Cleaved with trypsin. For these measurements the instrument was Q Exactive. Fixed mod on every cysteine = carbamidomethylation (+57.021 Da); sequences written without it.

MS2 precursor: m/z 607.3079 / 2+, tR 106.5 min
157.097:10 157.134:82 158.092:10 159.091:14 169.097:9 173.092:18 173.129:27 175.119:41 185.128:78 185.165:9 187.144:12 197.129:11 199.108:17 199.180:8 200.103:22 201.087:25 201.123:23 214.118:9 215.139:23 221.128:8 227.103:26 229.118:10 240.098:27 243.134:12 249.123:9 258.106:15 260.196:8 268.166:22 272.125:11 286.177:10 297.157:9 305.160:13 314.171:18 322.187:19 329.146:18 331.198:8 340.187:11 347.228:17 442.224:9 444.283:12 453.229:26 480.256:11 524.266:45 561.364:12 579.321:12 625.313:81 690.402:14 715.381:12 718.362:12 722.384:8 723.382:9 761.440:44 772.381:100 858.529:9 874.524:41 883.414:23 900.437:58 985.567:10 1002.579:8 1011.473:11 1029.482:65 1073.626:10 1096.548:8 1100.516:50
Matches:
1) IAEQFTAMFR, 99%
Chemical formula: C55H84N14O15S; Precursor mass error: +4.2 ppm; From protein: Tubulin beta chain (A1YZ12); Location: 366-375; Observed mass: 1212.601 Da; Order taken from the database: none
Explained peaks:
157.097 10 unknown
157.134 82 a2
158.092 10 y1-NH3
159.091 14 unknown
169.097 9 unknown
173.092 18 internal TA
173.129 27 unknown
175.119 41 y1
185.128 78 b2
185.165 9 unknown
187.144 12 unknown
197.129 11 unknown
199.108 17 unknown
199.180 8 unknown
200.103 22 unknown
201.087 25 internal AE
201.123 23 unknown
214.118 9 unknown
215.139 23 unknown
221.128 8 internal FT-CO
227.103 26 unknown
229.118 10 unknown
240.098 27 unknown
243.134 12 unknown
249.123 9 internal FT
258.106 15 unknown
260.196 8 unknown
268.166 22 unknown
272.125 11 unknown
286.177 10 a3
297.157 9 unknown
305.160 13 y2-NH3
314.171 18 b3
322.187 19 y2
329.146 18 internal AEQ
331.198 8 unknown
340.187 11 unknown
347.228 17 unknown
442.224 9 unknown
444.283 12 unknown
453.229 26 y3
480.256 11 unknown
524.266 45 y4
561.364 12 unknown
579.321 12 unknown
625.313 81 y5
690.402 14 unknown
715.381 12 unknown
718.362 12 unknown
722.384 8 unknown
723.382 9 unknown
761.440 44 unknown
772.381 100 y6
858.529 9 unknown
874.524 41 unknown
883.414 23 y7-NH3
900.437 58 y7
985.567 10 unknown
1002.579 8 unknown
1011.473 11 y8-H2O
1029.482 65 y8
1073.626 10 unknown
1096.548 8 unknown
1100.516 50 y9